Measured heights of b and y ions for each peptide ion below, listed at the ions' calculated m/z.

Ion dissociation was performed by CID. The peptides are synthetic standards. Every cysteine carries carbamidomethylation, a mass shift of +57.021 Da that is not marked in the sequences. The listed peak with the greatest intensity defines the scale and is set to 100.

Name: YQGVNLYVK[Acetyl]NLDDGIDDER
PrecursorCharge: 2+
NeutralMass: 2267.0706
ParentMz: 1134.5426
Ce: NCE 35
Peak m/z,Relative,Annotation
349.151,3.00,b(3)
419.188,8.00,y(3)
448.219,4.00,b(4)
534.215,18.01,y(4)
562.262,3.00,b(5)
647.299,7.00,y(5)
675.346,9.00,b(6)
704.321,49.00,y(6)
811.396,1.00,b(14)(2+)
819.348,35.01,y(7)
838.409,12.00,b(7)
853.915,1.00,y(14)(2+)
910.937,2.00,y(15)(2+)
934.375,48.00,y(8)
937.478,15.00,b(8)
988.982,7.00,y(17)(2+)
1047.459,30.00,y(9)
1053.011,1.00,y(18)(2+)
1107.583,18.01,b(9)
1161.502,75.00,y(10)
1221.626,7.00,b(10)
1331.607,100.00,y(11)
1334.710,15.00,b(11)
1430.676,66.99,y(12)
1449.737,11.00,b(12)
1564.764,16.00,b(13)
1593.739,52.98,y(13)
1706.823,12.00,y(14)
1734.870,7.00,b(15)
1820.866,18.01,y(15)
1849.897,4.00,b(16)
1964.924,5.00,b(17)
1976.956,5.00,y(17)
$$$$

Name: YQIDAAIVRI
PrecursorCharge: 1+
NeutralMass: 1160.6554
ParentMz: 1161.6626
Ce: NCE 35
Peak m/z,Relative,Annotation
520.240,1.00,b(4)
571.393,3.00,y(5)
642.430,100.00,y(6)
662.314,6.00,b(6)
757.457,4.00,y(7)
775.398,4.00,b(7)
870.541,1.00,y(8)
874.467,2.00,b(8)
1030.568,17.00,b(9)
$$$$

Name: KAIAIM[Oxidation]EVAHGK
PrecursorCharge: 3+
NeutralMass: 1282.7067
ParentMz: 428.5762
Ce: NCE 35
Peak m/z,Relative,Annotation
157.115,4.28,b(3)(2+)
171.100,1.43,y(3)(2+)
204.134,5.71,y(2)
256.153,5.71,y(5)(2+)
313.223,5.71,b(3)
322.694,14.28,b(6)(2+)
341.193,8.57,y(3)
384.261,7.14,b(4)
387.215,8.57,b(7)(2+)
394.192,28.56,y(7)(2+)
412.230,45.70,y(4)
450.734,7.14,y(8)(2+)
486.253,17.14,y(9)(2+)
497.345,38.57,b(5)
511.299,24.28,y(5)
540.797,10.00,b(10)(2+)
542.795,28.56,y(10)(2+)
569.308,4.28,b(11)(2+)
578.313,100.00,y(11)(2+)
640.341,37.13,y(6)
644.380,5.71,b(6)
773.423,11.43,b(7)
787.377,4.28,y(7)
$$$$

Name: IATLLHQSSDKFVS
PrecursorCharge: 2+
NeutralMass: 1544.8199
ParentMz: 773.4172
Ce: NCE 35
Peak m/z,Relative,Annotation
286.176,1.00,b(3)
399.260,2.00,b(4)
480.282,2.00,y(4)
512.344,2.00,b(5)
597.828,7.00,b(11)(2+)
649.403,6.00,b(6)
671.362,50.98,b(12)(2+)
681.357,3.00,y(12)(2+)
682.341,1.00,y(6)
720.896,100.00,b(13)(2+)
777.462,2.00,b(7)
864.494,5.00,b(8)
897.431,2.00,y(8)
951.526,3.00,b(9)
1034.490,8.00,y(9)
1066.553,13.00,b(10)
1147.574,3.00,y(10)
1194.648,7.00,b(11)
$$$$

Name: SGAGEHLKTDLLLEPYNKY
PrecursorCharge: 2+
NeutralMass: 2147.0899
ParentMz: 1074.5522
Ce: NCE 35
Peak m/z,Relative,Annotation
424.219,3.00,y(3)
539.221,6.00,b(6)
587.282,2.00,y(4)
634.332,5.00,y(10)(2+)
652.305,18.01,b(7)
668.367,5.00,b(13)(2+)
684.335,62.01,y(5)
732.888,1.00,b(14)(2+)
780.400,9.00,b(8)
781.415,6.00,b(15)(2+)
805.445,3.00,y(13)(2+)
813.378,11.00,y(6)
862.946,3.00,b(16)(2+)
873.975,12.00,y(14)(2+)
881.448,2.00,b(9)
919.968,7.00,b(17)(2+)
926.462,13.00,y(7)
967.007,4.00,y(16)(2+)
984.015,22.00,b(18)(2+)
996.474,22.00,b(10)
1002.525,2.00,y(17)(2+)
1039.546,7.00,y(8)
1109.559,11.00,b(11)
1152.630,18.01,y(9)
1222.643,23.00,b(12)
1267.657,5.00,y(10)
1335.727,37.99,b(13)
1368.705,12.00,y(11)
1464.769,100.00,b(14)
1496.800,11.00,y(12)
1609.884,5.00,y(13)
1724.885,5.00,b(16)
1746.943,2.00,y(14)
1838.928,2.00,b(17)
$$$$

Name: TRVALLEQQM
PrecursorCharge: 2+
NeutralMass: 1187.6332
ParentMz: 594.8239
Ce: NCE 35
Peak m/z,Relative,Annotation
258.156,10.00,b(2)
278.117,15.00,y(2)
357.224,4.00,b(3)
392.240,5.00,b(7)(2+)
406.175,15.00,y(3)
428.262,23.00,b(4)
456.269,16.00,b(8)(2+)
520.298,85.01,b(9)(2+)
535.218,28.00,y(4)
541.346,54.00,b(5)
648.302,30.00,y(5)
654.430,100.00,b(6)
761.386,13.00,y(6)
783.472,58.01,b(7)
832.423,4.00,y(7)
911.531,35.01,b(8)
931.492,8.00,y(8)
1039.589,9.00,b(9)
$$$$

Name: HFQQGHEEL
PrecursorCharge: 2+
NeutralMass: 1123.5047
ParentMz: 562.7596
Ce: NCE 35
Peak m/z,Relative,Annotation
261.145,1.00,y(2)
285.135,22.00,b(2)
368.170,6.00,b(6)(2+)
413.193,2.00,b(3)
432.691,45.00,b(7)(2+)
494.230,2.00,y(8)(2+)
497.212,100.00,b(8)(2+)
527.246,9.00,y(4)
541.252,11.00,b(4)
584.267,5.00,y(5)
598.273,6.00,b(5)
712.326,6.00,y(6)
735.332,17.00,b(6)
840.385,9.00,y(7)
864.375,10.00,b(7)
987.453,10.00,y(8)
$$$$

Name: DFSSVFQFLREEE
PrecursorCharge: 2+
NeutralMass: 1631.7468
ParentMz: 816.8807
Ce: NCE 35
Peak m/z,Relative,Annotation
263.103,2.00,b(2)
277.103,1.00,y(2)
350.135,3.00,b(3)
406.146,7.00,y(3)
437.167,2.00,b(4)
536.235,12.00,b(5)
549.267,2.00,y(8)(2+)
562.247,62.01,y(4)
598.801,2.00,y(9)(2+)
614.311,10.00,b(10)(2+)
675.331,30.00,y(5)
678.833,32.01,b(11)(2+)
683.304,15.00,b(6)
685.833,12.00,y(11)(2+)
743.354,100.00,b(12)(2+)
759.367,2.00,y(12)(2+)
822.399,9.00,y(6)
950.458,22.00,y(7)
958.430,13.00,b(8)
1071.515,52.00,b(9)
1097.526,34.01,y(8)
1196.595,3.00,y(9)
1227.616,54.98,b(10)
1283.627,4.00,y(10)
1356.658,17.00,b(11)
1370.659,1.00,y(11)
1485.701,7.00,b(12)
$$$$

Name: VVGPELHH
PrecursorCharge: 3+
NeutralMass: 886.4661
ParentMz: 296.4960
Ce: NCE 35
Peak m/z,Relative,Annotation
156.077,2.00,y(1)
199.144,13.00,b(2)
203.614,4.00,y(3)(2+)
268.135,1.00,y(4)(2+)
316.661,4.00,y(5)(2+)
345.172,100.00,y(6)(2+)
394.706,27.00,y(7)(2+)
406.220,2.00,y(3)
482.261,1.00,b(5)
$$$$

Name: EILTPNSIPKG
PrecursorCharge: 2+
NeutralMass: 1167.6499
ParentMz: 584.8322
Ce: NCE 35
Peak m/z,Relative,Annotation
204.134,2.00,y(2)
243.134,7.00,b(2)
301.187,36.01,y(3)
356.218,10.00,b(3)
407.227,12.00,y(8)(2+)
414.271,4.00,y(4)
457.266,9.00,b(4)
463.769,11.00,y(9)(2+)
501.303,6.00,y(5)
520.311,3.00,y(10)(2+)
547.316,3.00,b(10)(2+)
554.318,1.00,b(5)
615.346,1.00,y(6)
668.361,3.00,b(6)
712.399,100.00,y(7)
755.393,14.00,b(7)
813.446,27.00,y(8)
868.477,17.00,b(8)
926.531,20.00,y(9)
965.530,2.00,b(9)
1039.615,1.00,y(10)
$$$$

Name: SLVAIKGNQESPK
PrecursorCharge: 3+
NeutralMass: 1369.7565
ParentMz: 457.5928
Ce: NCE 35
Peak m/z,Relative,Annotation
201.123,8.00,b(2)
300.192,3.00,b(3)
444.233,1.00,y(8)(2+)
500.775,5.00,y(9)(2+)
536.293,15.00,y(10)(2+)
585.828,100.00,y(11)(2+)
612.408,1.00,b(6)
$$$$

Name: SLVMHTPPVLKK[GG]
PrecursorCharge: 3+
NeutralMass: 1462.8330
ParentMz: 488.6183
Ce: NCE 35
Peak m/z,Relative,Annotation
201.123,17.00,b(2)
251.671,1.00,y(3)(2+)
261.156,14.00,y(1)
284.649,1.00,b(5)(2+)
300.192,4.00,b(3)
349.732,1.00,y(5)(2+)
383.699,2.00,b(7)(2+)
389.251,6.00,y(2)
398.258,11.00,y(6)(2+)
431.232,9.00,b(4)
432.226,8.00,b(8)(2+)
448.782,3.00,y(7)(2+)
481.760,2.00,b(9)(2+)
502.335,9.00,y(3)
517.311,7.00,y(8)(2+)
538.302,5.00,b(10)(2+)
568.291,1.00,b(5)
582.832,24.00,y(9)(2+)
601.403,20.00,y(4)
602.350,17.00,b(11)(2+)
632.366,100.00,y(10)(2+)
669.339,5.00,b(6)
688.908,2.00,y(11)(2+)
698.456,6.00,y(5)
795.509,3.00,y(6)
863.444,1.00,b(8)
$$$$

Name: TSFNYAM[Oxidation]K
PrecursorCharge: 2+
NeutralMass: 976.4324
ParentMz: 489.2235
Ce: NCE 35
Peak m/z,Relative,Annotation
147.113,2.00,y(1)
189.087,25.00,b(2)
294.148,6.00,y(2)
336.155,2.00,b(3)
365.185,15.00,y(3)
395.184,42.99,y(6)(2+)
438.700,9.00,y(7)(2+)
450.198,6.00,b(4)
528.249,15.00,y(4)
613.262,4.00,b(5)
642.292,37.01,y(5)
684.299,2.00,b(6)
789.360,100.00,y(6)
831.334,6.00,b(7)
876.392,5.00,y(7)
$$$$

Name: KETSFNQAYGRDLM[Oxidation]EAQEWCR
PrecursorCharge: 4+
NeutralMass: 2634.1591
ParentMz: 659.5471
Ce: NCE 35
Peak m/z,Relative,Annotation
258.145,5.00,b(2)
261.118,3.00,y(3)(2+)
297.150,1.00,b(5)(2+)
325.639,3.00,y(4)(2+)
335.150,9.00,y(2)
354.172,5.00,b(6)(2+)
359.193,4.00,b(3)
389.669,12.00,y(5)(2+)
418.201,14.00,b(7)(2+)
425.187,6.00,y(6)(2+)
428.211,5.00,b(11)(3+)
446.225,5.00,b(4)
453.719,23.00,b(8)(2+)
466.553,1.00,b(12)(3+)
489.709,4.00,y(7)(2+)
503.891,5.00,y(11)(3+)
504.248,6.00,b(13)(3+)
521.229,58.98,y(3)
522.898,6.00,y(12)(3+)
535.251,11.00,b(9)(2+)
553.259,20.00,b(14)(3+)
563.762,6.00,b(10)(2+)
577.252,14.00,y(13)(3+)
593.293,10.00,b(5)
596.274,34.01,b(15)(3+)
600.931,10.00,y(14)(3+)
619.768,39.99,y(9)(2+)
619.953,85.01,b(16)(3+)
641.812,56.01,b(11)(2+)
643.617,22.00,y(15)(3+)
650.271,81.01,y(4)
662.639,3.00,b(17)(3+)
677.282,4.00,y(10)(2+)
681.632,3.00,y(16)(3+)
699.326,12.00,b(12)(2+)
705.653,75.98,b(18)(3+)
707.336,7.00,b(6)
730.655,7.00,y(17)(3+)
755.868,24.00,b(13)(2+)
759.665,5.00,y(18)(3+)
767.680,18.99,b(19)(3+)
778.330,64.01,y(5)
783.843,18.01,y(12)(2+)
793.348,7.00,y(19)(3+)
821.023,34.01,b(20)(3+)
829.386,26.00,b(14)(2+)
835.394,11.00,b(7)
836.362,9.00,y(20)(3+)
849.367,8.00,y(6)
865.375,74.02,y(13)(2+)
893.907,100.00,b(15)(2+)
900.893,18.01,y(14)(2+)
906.432,12.00,b(8)
929.425,52.00,b(16)(2+)
964.923,11.00,y(15)(2+)
978.410,5.00,y(7)
993.455,18.99,b(17)(2+)
1057.976,6.00,b(18)(2+)
1069.495,2.00,b(9)
1095.478,2.00,y(17)(2+)
1151.016,2.00,b(19)(2+)
1189.518,2.00,y(19)(2+)
$$$$